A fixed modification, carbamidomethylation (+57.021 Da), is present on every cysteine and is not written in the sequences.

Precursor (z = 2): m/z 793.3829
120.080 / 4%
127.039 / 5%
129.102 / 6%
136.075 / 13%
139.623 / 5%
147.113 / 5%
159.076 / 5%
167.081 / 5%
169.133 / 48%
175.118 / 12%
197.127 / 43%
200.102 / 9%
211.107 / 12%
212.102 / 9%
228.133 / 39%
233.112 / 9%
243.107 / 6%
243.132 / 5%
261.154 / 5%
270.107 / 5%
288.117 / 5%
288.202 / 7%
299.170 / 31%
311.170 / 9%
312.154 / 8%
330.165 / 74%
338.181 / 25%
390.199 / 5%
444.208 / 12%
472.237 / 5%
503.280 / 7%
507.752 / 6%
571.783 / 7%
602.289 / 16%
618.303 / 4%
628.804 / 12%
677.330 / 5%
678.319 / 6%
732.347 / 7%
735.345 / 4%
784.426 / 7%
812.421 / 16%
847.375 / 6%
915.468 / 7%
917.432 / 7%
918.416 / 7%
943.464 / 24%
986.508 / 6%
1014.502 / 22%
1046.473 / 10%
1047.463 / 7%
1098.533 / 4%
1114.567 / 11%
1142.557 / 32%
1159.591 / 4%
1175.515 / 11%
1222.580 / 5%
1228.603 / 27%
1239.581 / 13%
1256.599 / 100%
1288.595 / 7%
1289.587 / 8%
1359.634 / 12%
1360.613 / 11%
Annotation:
233.11	y2
330.17	y3
444.21	y4
159.08	b2
288.12	b3
602.29	b6
812.42	b8
943.46	b9
472.24	b9++
1014.50	b10
507.75	b10++
1142.56	b11
571.78	b11++
1256.60	b12
628.80	b12++
677.33	b13++
312.15	y3-H2O
270.11	b3-H2O
1239.58	b12-NH3
784.43	a8
915.47	a9
986.51	a10
1114.57	a11
1228.60	a12
169.13	internal PV-CO
197.13	internal PV
200.10	internal AQ
212.10	internal NP
243.11	internal QN
311.17	internal NPV
Call: ASEASRPIMAQNPVD
Reliability: secure, 99%
Could also be: none found
PTMs: none | Chemical formula: C65H108N20O24S | Precursor mass error: -3.4 ppm | Matched intensity: 64% | Bond coverage: 9 of 14 | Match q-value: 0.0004 | Precursor neutral mass: 1584.751 Da | Peptide ends: one end was not made by the enzyme | Residues whose order the peaks leave open: A1-S2, A4-R6, P7-I8, V14-D15

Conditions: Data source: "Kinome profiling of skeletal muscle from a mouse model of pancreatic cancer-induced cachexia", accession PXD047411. Sample: Mus musculus. Recorded for this sample: strain: C57BL/6J; material: quadriceps muscle; extract: multiplexed kinase inhibitor bead enrichment. Proteolytic enzyme: trypsin. Acquired on Q Exactive HF with HCD.